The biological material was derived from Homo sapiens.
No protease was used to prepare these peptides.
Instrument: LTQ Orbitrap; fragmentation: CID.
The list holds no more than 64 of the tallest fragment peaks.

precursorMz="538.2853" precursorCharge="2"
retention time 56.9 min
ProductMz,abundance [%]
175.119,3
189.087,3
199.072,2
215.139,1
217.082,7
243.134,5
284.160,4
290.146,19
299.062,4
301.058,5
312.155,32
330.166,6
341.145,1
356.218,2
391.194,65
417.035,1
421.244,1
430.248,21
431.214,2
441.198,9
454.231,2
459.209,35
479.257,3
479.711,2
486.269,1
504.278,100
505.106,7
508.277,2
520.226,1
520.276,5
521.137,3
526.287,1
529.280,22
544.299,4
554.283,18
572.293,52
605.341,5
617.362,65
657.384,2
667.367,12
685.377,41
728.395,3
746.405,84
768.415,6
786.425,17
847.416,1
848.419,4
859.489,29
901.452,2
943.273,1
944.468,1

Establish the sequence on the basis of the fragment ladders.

The precursor at m/z 538.2853, charge 2+, has a neutral mass of 1074.556 Da.

Take water plus a proton (19.018) as the start and read the y series from the C-terminus:
y1 175.119: +156.101 = R
y2 290.146: +115.027 = D
y3 391.194: +101.048 = T
y4 504.278: +113.084 = L/I
y5 617.362: +113.084 = L/I
y6 746.405: +129.043 = E
y7 859.489: +113.084 = L/I
MH+ exceeds the last y ion by 216.07, corresponding to a gap, perhaps C + L/I, or D + T, or E + S

The b ions, taken from the N-terminus, build up from a proton (1.007):
b2 217.082: +216.075 = a gap, perhaps C + L/I, or D + T, or E + S
b3 330.166: +113.084 = L/I
b4 459.209: +129.043 = E
b5 572.293: +113.084 = L/I
b6 685.377: +113.084 = L/I
b7 786.425: +101.048 = T
b8 901.452: +115.027 = D
Gap between the last b ion and the whole peptide (MH+, less water): 156.10 = R

Partial sequence: (216.075 Da)LELLTDR. L stands for leucine or isoleucine, which have the same mass.

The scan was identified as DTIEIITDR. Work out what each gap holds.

- DT: calculated 216.075, observed 216.075
Total: 1074.556 Da calculated, 1074.556 Da from the precursor.

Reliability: 99%
Fragment assignments: 175.119 = y(1), 290.146 = y(2), 391.194 = y(3), 504.278 = y(4), 617.362 = y(5), 746.405 = y(6), 859.489 = y(7), 430.248 = y(7)²⁺, 217.082 = b(2), 330.166 = b(3), 459.209 = b(4), 572.293 = b(5), 685.377 = b(6), 786.425 = b(7), 901.452 = b(8), 486.269 = y(4)-H2O, 728.395 = y(6)-H2O, 421.244 = y(7)-H2O²⁺, 199.072 = b(2)-H2O, 312.155 = b(3)-H2O, 441.198 = b(4)-H2O, 554.283 = b(5)-H2O, 667.367 = b(6)-H2O, 768.415 = b(7)-H2O, 189.087 = a(2), 431.214 = a(4), 544.299 = a(5), 657.384 = a(6), 529.280 = parent-H2O²⁺, 215.139 = int TI, 243.134 = int IE, 356.218 = int IEI